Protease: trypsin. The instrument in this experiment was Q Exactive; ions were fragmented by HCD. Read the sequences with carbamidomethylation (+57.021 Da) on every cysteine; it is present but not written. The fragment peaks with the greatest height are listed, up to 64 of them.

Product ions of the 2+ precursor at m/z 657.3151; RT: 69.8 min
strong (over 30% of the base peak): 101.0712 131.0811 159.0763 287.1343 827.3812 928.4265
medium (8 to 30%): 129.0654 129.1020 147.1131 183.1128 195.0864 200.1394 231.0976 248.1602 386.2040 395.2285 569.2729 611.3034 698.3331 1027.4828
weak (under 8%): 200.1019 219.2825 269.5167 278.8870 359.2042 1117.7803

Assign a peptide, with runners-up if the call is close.
SAQVTESTDFTK, very strong, 99%

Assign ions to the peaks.
147.11 [y1], 248.16 [y2], 395.23 [y3], 611.30 [y5], 698.33 [y6], 827.38 [y7], 928.43 [y8], 1027.48 [y9], 159.08 [b2], 287.13 [b3], 386.20 [b4], 129.10 [y1-H2O], 569.27 [y10-H2O²⁺], 131.08 [a2], 200.10 [int AQ], 231.10 [int TE], 101.07 [imm(Q)]